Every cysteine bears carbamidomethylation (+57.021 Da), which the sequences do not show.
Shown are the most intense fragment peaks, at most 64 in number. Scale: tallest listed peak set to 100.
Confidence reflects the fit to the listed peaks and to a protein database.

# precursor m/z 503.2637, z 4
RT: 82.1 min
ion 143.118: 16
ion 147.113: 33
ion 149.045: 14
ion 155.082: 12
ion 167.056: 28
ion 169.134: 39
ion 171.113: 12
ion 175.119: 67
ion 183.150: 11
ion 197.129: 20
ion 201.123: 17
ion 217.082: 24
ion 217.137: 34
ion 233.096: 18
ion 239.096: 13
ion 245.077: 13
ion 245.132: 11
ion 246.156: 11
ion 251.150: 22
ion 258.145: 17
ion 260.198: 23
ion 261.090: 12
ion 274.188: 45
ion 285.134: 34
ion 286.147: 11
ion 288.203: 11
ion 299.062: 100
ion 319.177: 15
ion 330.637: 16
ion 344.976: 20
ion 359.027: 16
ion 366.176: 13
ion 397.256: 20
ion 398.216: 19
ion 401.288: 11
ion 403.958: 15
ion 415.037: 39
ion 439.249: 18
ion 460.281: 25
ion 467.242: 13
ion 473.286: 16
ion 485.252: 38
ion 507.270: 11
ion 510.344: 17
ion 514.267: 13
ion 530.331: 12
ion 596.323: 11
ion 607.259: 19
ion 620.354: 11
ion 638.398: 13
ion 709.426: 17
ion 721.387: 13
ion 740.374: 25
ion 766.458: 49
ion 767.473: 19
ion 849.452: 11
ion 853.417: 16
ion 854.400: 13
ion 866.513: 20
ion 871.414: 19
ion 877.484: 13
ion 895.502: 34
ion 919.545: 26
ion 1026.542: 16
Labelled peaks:
y1: 147.113
y2: 260.198
y3: 397.256
y4: 510.344
y5: 638.398
y7: 766.458
y8: 895.502
y9: 1026.542
y15^4: 403.958
b2: 285.134
b3: 398.216
b4: 485.252
b7: 740.374
b8: 871.414
y8-H2O: 877.484
y8-H2O^2: 439.249
b4-H2O: 467.242
Top hit: FHISPTGMIMEGAQLHIK 99%
PTMs: none; Formula: C90H144N24O24S2; Precursor mass error: +1.5 ppm; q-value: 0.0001; Protein: Platelet endothelial cell adhesion molecule (PECAM1, P16284); Residues: 238-255; Organism: Homo sapiens

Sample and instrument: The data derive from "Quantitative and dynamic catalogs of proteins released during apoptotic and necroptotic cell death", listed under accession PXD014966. The sample material stems from Homo sapiens. Sample details: time: 3 h; method: label-free. The peptides result from digestion with trypsin. Frag. method: HCD.